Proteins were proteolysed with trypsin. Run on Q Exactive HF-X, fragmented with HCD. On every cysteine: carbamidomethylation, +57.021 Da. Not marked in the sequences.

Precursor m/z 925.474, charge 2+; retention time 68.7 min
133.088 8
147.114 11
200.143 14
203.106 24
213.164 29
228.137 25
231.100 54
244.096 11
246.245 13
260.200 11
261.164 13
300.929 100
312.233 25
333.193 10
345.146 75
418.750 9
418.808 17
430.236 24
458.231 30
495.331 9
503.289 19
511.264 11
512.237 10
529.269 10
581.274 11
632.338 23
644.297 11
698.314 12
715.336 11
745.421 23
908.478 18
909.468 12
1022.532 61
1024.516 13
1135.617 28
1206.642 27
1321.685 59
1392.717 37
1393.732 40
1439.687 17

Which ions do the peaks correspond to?
y1	147.114
y2	260.200
y4	503.289
y5	632.338
y6	745.421
y7	908.478
y8	1022.532
y9	1135.617
y10	1206.642
y11	1321.685
y12	1392.717
b2	231.100
b3	345.146
b4	458.231
b5	529.269
b6	644.297
b7	715.336
b5-H2O	511.264
b5-NH3	512.237
b7-NH3	698.314
a2	203.106
a4	430.236
internal NL-CO	200.143
internal NL	228.137
internal EN	244.096
y12 isotope	1393.732

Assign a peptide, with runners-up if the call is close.
1) TENLADAINYIENELK | 0.99

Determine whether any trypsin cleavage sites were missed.
There are none.

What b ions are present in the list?
b2, b3, b4, b5, b6 and b7.

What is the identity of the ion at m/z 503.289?
m/z: 503.289 | Ion: y4 | Description: the last 4 residues (NELK), charge 1+

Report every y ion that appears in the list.
y1, y2, y4, y5, y6, y7, y8, y9, y10, y11 and y12.